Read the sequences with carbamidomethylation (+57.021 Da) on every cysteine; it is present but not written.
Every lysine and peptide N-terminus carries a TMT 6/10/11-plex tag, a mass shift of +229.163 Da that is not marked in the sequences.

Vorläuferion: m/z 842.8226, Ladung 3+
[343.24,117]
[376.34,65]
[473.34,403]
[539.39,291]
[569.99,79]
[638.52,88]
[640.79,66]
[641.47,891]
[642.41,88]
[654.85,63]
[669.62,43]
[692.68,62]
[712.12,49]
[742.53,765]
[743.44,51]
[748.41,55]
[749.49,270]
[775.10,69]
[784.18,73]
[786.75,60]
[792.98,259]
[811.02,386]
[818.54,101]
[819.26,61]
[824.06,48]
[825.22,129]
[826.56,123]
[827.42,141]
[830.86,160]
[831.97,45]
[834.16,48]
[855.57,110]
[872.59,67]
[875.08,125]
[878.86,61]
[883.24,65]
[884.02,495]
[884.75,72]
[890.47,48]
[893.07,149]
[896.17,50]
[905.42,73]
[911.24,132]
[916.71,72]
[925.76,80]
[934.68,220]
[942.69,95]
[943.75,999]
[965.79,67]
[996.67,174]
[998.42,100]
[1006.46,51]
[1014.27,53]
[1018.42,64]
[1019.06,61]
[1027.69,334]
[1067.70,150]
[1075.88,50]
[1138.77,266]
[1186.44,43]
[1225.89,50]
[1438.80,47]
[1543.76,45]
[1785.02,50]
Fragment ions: b1 343.24, y1 376.34, y2 473.34, b3 539.39, y4 641.47, y4 isotope 642.41, b12-H2O(2+) 654.85, b13-H2O(2+) 712.12, y5 742.53, y5 isotope 743.44, b14(2+) 749.49, b15-H2O(2+) 784.18, b15(2+) 792.98, b6 826.56, b16-H2O(2+) 827.42, y6 855.57, b17-H2O(2+) 884.02, b17(2+) 893.07, b18-H2O(2+) 934.68, y7 942.69, b18(2+) 943.75, b8 996.67, b20(2+) 1027.69, b9 1067.70, b10 1138.77, b11 1225.89, b17 1785.02
Leading candidate: LPVSSLGLAASTNGSSITPAPK
Match probability: 0.99
Modified residues: only the fixed ones
Theoretical neutral mass: 2525.4470 Da
Error: -0.4 ppm
Intensity explained: 70%
Bond coverage: 14 of 21
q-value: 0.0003
Precursor neutral mass: 2525.446 Da
Residues whose order the peaks leave open: P2-V3, S4-L6, G7-L8, T12-G14, P19-A20

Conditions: Organism(s): Homo sapiens. Urea lysis, reduction/alkylation, methanol/chloroform precipitation, LysC/trypsin digestion, TMT 11-plex labelling, high-pH reversed-phase fractionation into 24 pooled fractions; nanoLC 190 min gradient on Orbitrap Fusion Lumos. The sample: run type: fraction series; strain: Jurkat; material: cells; health: T-cell acute lymphoblastic leukemia cell line; time: 4 hours; tmt channels: vehicle (DMSO) x3, ALV1 1 µM, ALV2 1 µM; fraction: 23. The proteins underwent trypsin digestion. MS2 spectra: CID, acquired on Orbitrap Fusion Lumos. Expect fragment mass errors of up to 0.5 m/z.